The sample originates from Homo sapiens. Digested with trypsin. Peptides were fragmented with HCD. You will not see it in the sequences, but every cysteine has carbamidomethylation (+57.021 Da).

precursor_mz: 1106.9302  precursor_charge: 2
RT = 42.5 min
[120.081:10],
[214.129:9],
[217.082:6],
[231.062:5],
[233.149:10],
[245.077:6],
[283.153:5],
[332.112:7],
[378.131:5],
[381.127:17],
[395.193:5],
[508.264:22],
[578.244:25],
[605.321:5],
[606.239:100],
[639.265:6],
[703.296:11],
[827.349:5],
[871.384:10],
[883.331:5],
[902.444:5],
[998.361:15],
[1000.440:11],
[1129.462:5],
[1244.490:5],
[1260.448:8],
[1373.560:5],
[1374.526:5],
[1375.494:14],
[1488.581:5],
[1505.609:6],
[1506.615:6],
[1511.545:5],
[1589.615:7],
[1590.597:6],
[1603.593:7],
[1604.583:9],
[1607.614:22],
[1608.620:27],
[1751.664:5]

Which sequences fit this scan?
GRS[Phospho]PQPPAEEDEDDFDDTL (confident)

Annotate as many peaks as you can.
120.081 imm F
214.129 b2
217.082 DT internal
231.062 DD internal
233.149 y2
245.077 ED internal
283.153 b3-H3PO4
378.131 DDF internal
381.127 b3
395.193 PPAE internal
508.264 b5-H3PO4
578.244 a5
605.321 b6-H3PO4
606.239 b5
639.265 PPAEED internal
703.296 b6
871.384 b8
902.444 b9-H3PO4
1000.440 b9
1129.462 b10
1244.490 b11
1373.560 b12
1488.581 b13
1505.609 b14-H3PO4
1506.615 b14-H3PO4 isotope
1589.615 y14-H2O
1603.593 b14
1604.583 b14 isotope
1607.614 y14
1608.620 y14 isotope

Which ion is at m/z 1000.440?
Assignment for m/z 1000.440: b9, i.e. the first 9 residues (GRSPQPPAE), charge 1+.

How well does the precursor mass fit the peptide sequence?
Against the calculated m/z of 1106.9313, the error is -1.0 ppm.

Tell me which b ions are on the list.
b2, b3, b5, b6, b8, b9, b10, b11, b12, b13 and b14.